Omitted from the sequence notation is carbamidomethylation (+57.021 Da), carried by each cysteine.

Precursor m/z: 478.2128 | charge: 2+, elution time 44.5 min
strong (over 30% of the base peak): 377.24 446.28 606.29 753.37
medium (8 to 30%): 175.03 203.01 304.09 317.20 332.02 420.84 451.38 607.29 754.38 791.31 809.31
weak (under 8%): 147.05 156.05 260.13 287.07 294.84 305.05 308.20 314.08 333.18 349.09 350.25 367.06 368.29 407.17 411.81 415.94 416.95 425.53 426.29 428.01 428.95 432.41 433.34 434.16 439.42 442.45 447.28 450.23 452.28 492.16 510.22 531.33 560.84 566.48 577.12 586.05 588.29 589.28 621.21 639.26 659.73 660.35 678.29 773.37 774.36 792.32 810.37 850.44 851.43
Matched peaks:
y5	606.29
y6	753.37
y6^2	377.24
y4	446.28
b3-18	332.02
y6 M+1	754.38
y5 M+1	607.29
y5^2	304.09
y7^2	420.84
y3	317.20
b7-18	791.31
b2	203.01
a2	175.03
b7	809.31
b7-18 M+1	792.32
y4 M+1	447.28
y1	147.05
b7 M+1	810.37
y5-18	588.29
b5-18	621.21
b4-18	492.16
y2	260.13
b5	639.26
b4	510.22
b6-18	678.29
Putative peptide: DSFCEGLK
P(correct): 0.99
Calculated monoisotopic mass: 954.4117 Da
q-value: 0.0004
Protein: Hemoglobin fetal subunit beta (P02081)
Measured neutral mass: 954.411 Da
Order taken from the database: none

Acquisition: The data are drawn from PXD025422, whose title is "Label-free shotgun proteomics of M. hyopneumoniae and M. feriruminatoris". The study covers Mesomycoplasma hyopneumoniae 232 and Mycoplasma feriruminatoris. The sample: strain: 232; material: cells; medium: Hayflick medium without glucose with 0.5% sodium pyruvate; time: 48 h growth. Proteins were subjected to digestion with trypsin. Instrument: LTQ Orbitrap Velos; fragmentation: CID. Fragment masses are of low resolution, good to about 0.5 m/z.